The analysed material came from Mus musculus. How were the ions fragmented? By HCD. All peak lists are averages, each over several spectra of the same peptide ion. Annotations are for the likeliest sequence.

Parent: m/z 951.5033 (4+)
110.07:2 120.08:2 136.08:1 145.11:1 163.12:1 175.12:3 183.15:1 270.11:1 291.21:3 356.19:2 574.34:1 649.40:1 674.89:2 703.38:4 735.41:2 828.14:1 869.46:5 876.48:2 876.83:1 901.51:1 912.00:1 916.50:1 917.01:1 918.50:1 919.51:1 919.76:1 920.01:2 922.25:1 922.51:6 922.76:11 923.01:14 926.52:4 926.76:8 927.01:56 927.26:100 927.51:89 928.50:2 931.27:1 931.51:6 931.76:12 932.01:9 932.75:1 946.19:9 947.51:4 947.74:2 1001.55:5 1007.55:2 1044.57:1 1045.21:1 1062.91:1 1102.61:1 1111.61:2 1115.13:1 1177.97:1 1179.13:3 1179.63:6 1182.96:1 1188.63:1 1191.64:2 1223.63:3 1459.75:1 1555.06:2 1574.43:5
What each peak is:
- y1, 175.12
- y10, 1223.63
- y21++, 1179.13
- y25+++, 946.19
- b4, 574.34
- b5, 703.38
- y3-NH3, 356.19
- y12-NH3, 1459.75
- b7-H3PO4, 869.46
- b11-H3PO4++, 674.89
- b15-H3PO4++, 901.51
- b20-H3PO4++, 1115.13
- p-H3PO4++++, 927.01
- immonium F, 120.08
- whole tag, 145.11
- p-H3PO4++++ isotope, 927.26
- p-H3PO4++++ 2nd isotope, 927.51
- y21++ isotope, 1179.63
Sequences that fit:
- (itraq4)-SVSREPS(ph)PILRPNLEGSGLLPRPVFSWSFPTR | 90%
Modifications: an iTRAQ 4-plex tag on the N-terminus and phosphorylation on S7 | Formula: C167[13C]3H269N47[15N]O49P | Calculated monoisotopic mass: 3801.9842 Da | Backbone bonds with an ion: 6 of 31 | Source protein: E3 ubiquitin-protein ligase TRIM56 (Trim56, Q80VI1) | Location: 448-479 | Organism: Mus musculus | Residues whose order the peaks leave open: S1-R4, P6-S7, P8-R11, P12-R22, P23-T31